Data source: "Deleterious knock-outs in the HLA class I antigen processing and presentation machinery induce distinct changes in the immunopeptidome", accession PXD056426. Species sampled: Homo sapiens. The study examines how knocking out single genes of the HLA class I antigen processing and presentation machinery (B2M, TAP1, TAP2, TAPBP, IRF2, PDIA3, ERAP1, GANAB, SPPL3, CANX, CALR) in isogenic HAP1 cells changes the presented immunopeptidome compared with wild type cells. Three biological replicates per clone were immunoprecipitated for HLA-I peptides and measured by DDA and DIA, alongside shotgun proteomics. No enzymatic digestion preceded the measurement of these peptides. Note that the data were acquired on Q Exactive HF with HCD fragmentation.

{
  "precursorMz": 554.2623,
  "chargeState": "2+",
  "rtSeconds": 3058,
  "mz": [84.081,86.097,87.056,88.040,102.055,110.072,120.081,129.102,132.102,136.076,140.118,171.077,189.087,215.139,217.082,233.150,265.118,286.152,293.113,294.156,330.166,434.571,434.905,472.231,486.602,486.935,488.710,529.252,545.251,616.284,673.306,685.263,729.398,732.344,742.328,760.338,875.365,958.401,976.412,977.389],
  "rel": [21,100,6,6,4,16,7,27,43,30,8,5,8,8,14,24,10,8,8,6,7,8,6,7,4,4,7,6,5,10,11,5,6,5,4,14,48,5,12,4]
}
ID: REWGSGSDTL, probability 0.99
Modifications: none; Chemical formula: C46H70N14O18; Theoretical neutral mass: 1106.4993 Da; Share of listed intensity explained: 66%; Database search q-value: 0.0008; From protein: Sarcoplasmic/endoplasmic reticulum calcium ATPase 2 (ATP2A2, P16615); Species: Homo sapiens; Measured neutral mass: 1106.510 Da; Stretches of unproven order: R1-E2
Assignments: 86.097 [imm L/I]; 88.040 [imm D]; 102.055 [imm E]; 132.102 [y1]; 189.087 [internal DT-CO]; 215.139 [y2-H2O]; 217.082 [internal DT]; 233.150 [y2]; 286.152 [b2]; 330.166 [y3-H2O]; 472.231 [b3]; 488.710 [b9 2+]; 529.252 [b4]; 545.251 [prec-H2O 2+]; 616.284 [b5]; 673.306 [b6]; 732.344 [a7]; 742.328 [b7-H2O]; 760.338 [b7]; 875.365 [b8]; 958.401 [b9-H2O]; 976.412 [b9]